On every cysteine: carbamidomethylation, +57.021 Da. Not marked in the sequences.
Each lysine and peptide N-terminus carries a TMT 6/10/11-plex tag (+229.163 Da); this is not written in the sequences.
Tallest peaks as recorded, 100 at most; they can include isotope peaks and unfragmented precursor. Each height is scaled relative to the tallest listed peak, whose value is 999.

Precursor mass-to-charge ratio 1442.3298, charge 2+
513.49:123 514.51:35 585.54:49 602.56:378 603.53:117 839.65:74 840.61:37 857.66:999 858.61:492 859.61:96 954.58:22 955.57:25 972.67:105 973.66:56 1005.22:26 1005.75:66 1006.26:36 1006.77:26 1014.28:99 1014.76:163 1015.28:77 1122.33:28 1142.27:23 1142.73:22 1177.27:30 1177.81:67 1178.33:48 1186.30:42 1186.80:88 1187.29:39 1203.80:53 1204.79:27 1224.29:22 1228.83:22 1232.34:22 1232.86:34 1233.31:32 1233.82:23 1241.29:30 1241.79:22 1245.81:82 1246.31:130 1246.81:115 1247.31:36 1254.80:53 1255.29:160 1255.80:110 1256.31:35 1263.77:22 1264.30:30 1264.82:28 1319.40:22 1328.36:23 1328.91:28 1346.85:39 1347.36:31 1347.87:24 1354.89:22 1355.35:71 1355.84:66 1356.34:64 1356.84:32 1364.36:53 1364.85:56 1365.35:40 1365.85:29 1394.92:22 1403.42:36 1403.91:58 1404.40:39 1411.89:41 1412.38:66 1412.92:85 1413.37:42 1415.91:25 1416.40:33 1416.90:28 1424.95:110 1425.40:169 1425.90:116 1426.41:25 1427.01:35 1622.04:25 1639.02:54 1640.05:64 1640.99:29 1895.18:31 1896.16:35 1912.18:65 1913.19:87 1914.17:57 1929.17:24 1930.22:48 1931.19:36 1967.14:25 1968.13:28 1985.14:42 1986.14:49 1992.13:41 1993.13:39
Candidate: RTDSLSSLRPIKVDSQEHK
Match probability: 90%
PTMs: only the fixed ones
Mass error: -3.3 ppm
Intensity explained: 41%
Cleavages seen: 5 of 18
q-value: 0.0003
Residues whose order the peaks leave open: R1-D3, S4-R9, P10-V13, S15-E17, H18-K19
Assignments:
y5: 857.66
y5 M+1: 858.61
b3: 602.56
y2: 513.49
b3 M+1: 603.53
y6: 972.67
b14²⁺: 1014.28
b9: 1245.81
y5-H2O: 839.65
y10 M+1: 1640.05
y6 M+1: 973.66
y10: 1639.02
b3-NH3: 585.54
y2 M+1: 514.51
y10-NH3: 1622.04
y6-NH3: 955.57
y6-H2O: 954.58
b9-NH3: 1228.83

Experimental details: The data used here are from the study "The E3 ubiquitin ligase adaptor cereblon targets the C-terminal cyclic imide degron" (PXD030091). The study's record names Homo sapiens and Bos taurus. Sample conditions: material: eye lens; extract: tryptic peptides, high-pH reversed-phase fraction; fraction: 4. Proteins were subjected to digestion with trypsin. For these measurements the instrument was Orbitrap Fusion Lumos and fragmentation was done by CID. The fragment scans are low resolution (about ±0.5 m/z).